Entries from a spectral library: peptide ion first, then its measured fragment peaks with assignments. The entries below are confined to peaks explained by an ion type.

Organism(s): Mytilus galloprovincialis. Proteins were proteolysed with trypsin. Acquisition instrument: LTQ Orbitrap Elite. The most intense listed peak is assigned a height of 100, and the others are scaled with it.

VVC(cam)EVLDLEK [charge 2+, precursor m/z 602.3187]
102.0546; 14 E immonium
129.1021; 48 y(1)-H2O
130.0863; 18 y(1)-NH3
133.0429; 48 C(cam) immonium
147.1125; 28 y(1)
171.1492; 100 a(2)
199.1439; 14 b(2)
258.1447; 29 y(2)-H2O
276.1549; 24 y(2)
328.1862; 28 internal-VLD
342.2030; 11 internal-EVL
389.1486; 72 internal-VC(cam)E
389.2396; 19 y(3)
504.2662; 24 y(4)
617.3500; 14 y(5)
716.4183; 11 y(6)
Assignment confidence: high, 99%

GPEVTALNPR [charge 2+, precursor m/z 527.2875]
102.0547; 18 E immonium
127.0865; 100 a(2)
155.0815; 86 b(2)
173.0916; 15 internal-TA
175.1186; 33 y(1)
183.1129; 17 internal-VT-H2O
199.1078; 20 internal-PE-CO
201.1236; 13 internal-VT
227.1025; 21 internal-PE
255.1449; 70 y(2)-NH3
256.1291; 17 a(3)
266.1134; 11 b(3)-H2O
272.1714; 25 y(2)
284.1237; 49 b(3)
369.1877; 18 y(3)-NH3
499.2988; 13 y(4)
570.3329; 34 y(5)
671.3832; 74 y(6)
770.4486; 41 y(7)
881.4830; 12 y(8)-H2O
899.4979; 29 y(8)
Assignment confidence: high, 99%

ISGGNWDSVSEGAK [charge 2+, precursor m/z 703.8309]
129.1019; 65 y(1)-H2O
130.0860; 40 y(1)-NH3
147.1127; 57 y(1)
159.0914; 100 W immonium
173.1283; 42 a(2)
201.1228; 29 b(2)
202.0809; 22 internal-SGG
218.1493; 31 y(2)
229.0932; 20 internal-GGN
240.1340; 19 b(3)-H2O
274.1025; 44 internal-SEG
275.1711; 89 y(3)
316.1246; 33 internal-SGGN
404.2131; 31 y(4)
491.2454; 97 y(5)
677.3461; 47 y(7)
792.3712; 50 y(8)
978.4492; 17 y(9)
Assignment confidence: high, 99%